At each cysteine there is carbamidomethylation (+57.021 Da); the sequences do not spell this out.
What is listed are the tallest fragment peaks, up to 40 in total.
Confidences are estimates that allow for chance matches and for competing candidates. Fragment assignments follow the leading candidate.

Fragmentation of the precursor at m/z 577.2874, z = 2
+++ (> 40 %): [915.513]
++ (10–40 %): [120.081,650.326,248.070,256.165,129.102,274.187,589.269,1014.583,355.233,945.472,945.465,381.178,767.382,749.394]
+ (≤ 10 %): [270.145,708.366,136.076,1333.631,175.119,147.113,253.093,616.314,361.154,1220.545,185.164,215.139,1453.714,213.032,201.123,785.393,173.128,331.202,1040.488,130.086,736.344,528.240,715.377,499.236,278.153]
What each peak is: y1 175.119 | y6 708.366 | y9 1040.488 | b2 201.123 | a2 173.128 | immonium F 120.081
Matches:
- LSNMGFLESR - 0.75
- none of these - 0.25

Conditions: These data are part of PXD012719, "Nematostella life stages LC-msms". Origin (species): Nematostella vectensis. Proteins were proteolysed with trypsin. Instrument | Q Exactive. Processing: isotope clusters collapsed and converted to charge 1; other peaks left as measured.